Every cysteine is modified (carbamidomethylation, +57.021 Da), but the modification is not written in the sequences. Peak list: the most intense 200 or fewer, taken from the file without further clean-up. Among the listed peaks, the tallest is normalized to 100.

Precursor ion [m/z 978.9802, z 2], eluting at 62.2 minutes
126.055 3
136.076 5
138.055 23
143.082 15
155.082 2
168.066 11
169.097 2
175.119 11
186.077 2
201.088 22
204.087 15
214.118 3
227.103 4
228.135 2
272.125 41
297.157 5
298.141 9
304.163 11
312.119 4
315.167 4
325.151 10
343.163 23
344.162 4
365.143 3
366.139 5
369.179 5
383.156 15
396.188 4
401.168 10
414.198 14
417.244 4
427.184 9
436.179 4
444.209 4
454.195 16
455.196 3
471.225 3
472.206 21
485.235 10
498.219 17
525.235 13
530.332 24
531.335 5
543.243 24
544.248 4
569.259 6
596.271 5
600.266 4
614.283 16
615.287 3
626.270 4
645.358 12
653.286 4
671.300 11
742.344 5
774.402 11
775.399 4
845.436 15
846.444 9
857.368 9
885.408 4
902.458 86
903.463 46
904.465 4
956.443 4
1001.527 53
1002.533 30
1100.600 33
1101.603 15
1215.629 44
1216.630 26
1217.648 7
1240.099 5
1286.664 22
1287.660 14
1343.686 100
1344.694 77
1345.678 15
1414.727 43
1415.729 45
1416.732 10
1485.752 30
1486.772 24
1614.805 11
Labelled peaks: 143.082: b2+, 175.119: y1+, 201.088: int AE, 228.135: int VGA, 272.125: b3+, 304.163: y2+, 315.167: a4+, 325.151: b4-H2O+, 343.163: b4+, 401.168: int AEAE, 417.244: y3+, 444.209: a5+, 454.195: b5-H2O+, 455.196: b5-H2O+ M+1, 472.206: b5+, 525.235: b6-H2O+, 530.332: y4+, 531.335: y4+ M+1, 543.243: b6+, 544.248: b6+ M+1, 596.271: b7-H2O+, 614.283: b7+, 615.287: b7+ M+1, 645.358: y5+, 653.286: b8-H2O+, 671.300: b8+, 742.344: b9+, 774.402: y6+, 775.399: y6+ M+1, 845.436: y7+, 846.444: y7+ M+1, 857.368: b10+, 902.458: y8+, 903.463: y8+ M+1, 904.465: y8+ M+2, 956.443: b11+, 1001.527: y9+, 1002.533: y9+ M+1, 1100.600: y10+, 1101.603: y10+ M+1, 1215.629: y11+, 1216.630: y11+ M+1, 1286.664: y12+, 1287.660: y12+ M+1, 1343.686: y13+, 1344.694: y13+ M+1, 1414.727: y14+, 1415.729: y14+ M+1, 1416.732: y14+ M+2, 1485.752: y15+, 1614.805: y16+
Assignment: AAEAEAAGADVVGAEDLIER (confidence 0.99)
Modified residues: none; Theoretical neutral mass: 1955.9436 Da; Mass error: +1.1 ppm; Neutral mass: 1955.946 Da; Order not shown by the fragments: none

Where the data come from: The sample was digested using trypsin. Instrument: Q Exactive, HCD.